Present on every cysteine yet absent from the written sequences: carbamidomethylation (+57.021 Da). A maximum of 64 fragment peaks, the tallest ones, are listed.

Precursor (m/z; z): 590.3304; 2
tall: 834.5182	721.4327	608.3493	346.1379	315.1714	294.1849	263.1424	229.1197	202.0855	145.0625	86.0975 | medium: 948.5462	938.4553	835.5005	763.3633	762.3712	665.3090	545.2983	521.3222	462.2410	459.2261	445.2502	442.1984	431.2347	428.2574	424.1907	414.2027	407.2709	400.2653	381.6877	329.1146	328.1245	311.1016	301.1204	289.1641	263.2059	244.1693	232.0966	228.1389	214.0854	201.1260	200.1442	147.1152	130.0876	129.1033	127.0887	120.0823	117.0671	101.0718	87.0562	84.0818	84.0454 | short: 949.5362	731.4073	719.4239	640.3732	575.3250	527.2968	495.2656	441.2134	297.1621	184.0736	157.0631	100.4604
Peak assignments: 84.0818 [immonium K-17], 86.0975 [immonium L/I], 87.0562 [immonium N], 117.0671 [a2], 120.0823 [immonium F], 129.1033 [y1-18], 130.0876 [y1-17], 145.0625 [b2], 147.1152 [y1], 184.0736 [internal SN-18], 201.1260 [internal IS], 202.0855 [internal SN], 214.0854 [b3-18], 228.1389 [internal NI], 232.0966 [b3], 294.1849 [y2], 297.1621 [internal SNI-18], 315.1714 [internal SNI], 329.1146 [b4-17], 346.1379 [b4], 407.2709 [y3], 428.2574 [internal SNII], 441.2134 [b5-18], 442.1984 [b5-17], 459.2261 [b5], 462.2410 [internal SNLF], 608.3493 [y5], 721.4327 [y6], 834.5182 [y7]
Best candidate: SGSNIISNLFK [very strong, 99%]
Modified residues: none; Formula: C52H86N14O17; Monoisotopic mass: 1178.6295 Da; Precursor error: +14.2 ppm; Explained intensity: 61%; Cleavages seen: 8 of 10; Cleavage: one end was not made by the enzyme; Stretches of unproven order: S1-G2, S7-N8

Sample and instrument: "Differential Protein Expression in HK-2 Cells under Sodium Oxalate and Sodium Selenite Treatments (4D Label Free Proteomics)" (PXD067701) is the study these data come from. The material is from Homo sapiens. Sample conditions: strain: HK-2; material: cells; treatment: sodium oxalate. Enzyme: trypsin. Acquisition details: instrument Q Exactive, fragmentation HCD.